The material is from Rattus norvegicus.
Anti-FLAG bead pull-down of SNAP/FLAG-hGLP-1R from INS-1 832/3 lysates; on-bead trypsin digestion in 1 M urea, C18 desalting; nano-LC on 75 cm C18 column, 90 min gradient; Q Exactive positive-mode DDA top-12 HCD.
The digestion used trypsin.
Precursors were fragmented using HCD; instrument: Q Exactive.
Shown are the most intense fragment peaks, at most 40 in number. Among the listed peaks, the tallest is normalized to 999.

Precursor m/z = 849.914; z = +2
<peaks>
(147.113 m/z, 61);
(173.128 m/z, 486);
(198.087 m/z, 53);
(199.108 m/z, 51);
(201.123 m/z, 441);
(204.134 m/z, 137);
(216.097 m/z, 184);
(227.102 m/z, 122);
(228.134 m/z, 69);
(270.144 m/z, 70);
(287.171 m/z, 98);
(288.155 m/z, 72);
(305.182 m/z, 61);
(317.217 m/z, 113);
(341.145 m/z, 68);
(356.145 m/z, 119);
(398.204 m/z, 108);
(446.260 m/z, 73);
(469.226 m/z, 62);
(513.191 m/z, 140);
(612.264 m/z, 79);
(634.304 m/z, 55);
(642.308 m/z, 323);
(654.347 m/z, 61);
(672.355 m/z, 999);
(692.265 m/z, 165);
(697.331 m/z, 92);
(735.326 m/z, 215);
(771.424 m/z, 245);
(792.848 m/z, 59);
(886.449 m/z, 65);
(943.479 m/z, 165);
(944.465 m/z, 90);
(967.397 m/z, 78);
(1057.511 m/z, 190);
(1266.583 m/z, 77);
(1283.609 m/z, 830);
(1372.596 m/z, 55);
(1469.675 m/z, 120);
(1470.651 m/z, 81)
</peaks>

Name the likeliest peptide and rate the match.
SLSQPENGDVPEELGK
Estimated probability: 99%
Could also be: -

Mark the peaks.
y1+: 147.113
y2+: 204.134
y3+: 317.217
y4+: 446.260
y6+: 672.355
y7+: 771.424
y8+: 886.449
y9+: 943.479
y10+: 1057.511
y12+: 1283.609
b2+: 201.123
b3+: 288.155
b6+: 642.308
y6-H2O+: 654.347
y12-NH3+: 1266.583
y13-H2O++: 697.331
b3-H2O+: 270.144
b4-H2O+: 398.204
a2+: 173.128
int(SQ-H2O): 198.087
int(PE-CO): 199.108
int(SQ): 216.097
int(PE): 227.102
int(PEN): 341.145
int(PEE): 356.145
int(PEEL): 469.226
int(PENGD): 513.191
int(PENGDV): 612.264

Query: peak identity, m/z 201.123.
The ion b2+ gives the peak at m/z 201.123; it corresponds to the first 2 residues (SL), charge 1+.

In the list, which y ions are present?
y1, y2, y3, y4, y6, y7, y8, y9, y10 and y12.

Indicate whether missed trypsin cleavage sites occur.
None present.